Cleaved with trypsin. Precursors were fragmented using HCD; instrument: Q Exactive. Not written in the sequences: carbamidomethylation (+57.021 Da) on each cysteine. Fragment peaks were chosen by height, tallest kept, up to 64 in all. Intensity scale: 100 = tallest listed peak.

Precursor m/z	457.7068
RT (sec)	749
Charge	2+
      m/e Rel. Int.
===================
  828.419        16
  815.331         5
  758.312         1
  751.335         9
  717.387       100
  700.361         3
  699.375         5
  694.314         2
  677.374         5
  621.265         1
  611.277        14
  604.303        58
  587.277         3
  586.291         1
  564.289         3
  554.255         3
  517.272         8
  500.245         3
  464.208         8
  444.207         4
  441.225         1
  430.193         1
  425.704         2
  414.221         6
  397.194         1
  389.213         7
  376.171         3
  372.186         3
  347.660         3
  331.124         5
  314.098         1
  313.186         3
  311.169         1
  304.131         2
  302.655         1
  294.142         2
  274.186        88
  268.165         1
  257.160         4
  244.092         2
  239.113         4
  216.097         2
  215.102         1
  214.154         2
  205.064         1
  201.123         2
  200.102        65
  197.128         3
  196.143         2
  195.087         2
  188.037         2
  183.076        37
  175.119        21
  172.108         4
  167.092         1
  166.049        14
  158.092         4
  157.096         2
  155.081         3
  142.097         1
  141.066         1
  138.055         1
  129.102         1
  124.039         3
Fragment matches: {"a_2": 129.102, "b_2": 157.096, "y_1-NH3": 158.092, "y_1": 175.119, "b_3": 304.131, "precursor-CH4SO^2": 425.704, "y_4": 464.208, "y_5": 611.277, "y_6-CH4SO": 694.314, "y_7-CH4SO": 751.335, "y_6": 758.312, "y_7": 815.331}
Potential peptides:
1. VGM(ox)FSSDR - fairly high
Mods: oxidation on M3; Formula: C37H59N11O14S; Calculated mass: 913.3964 Da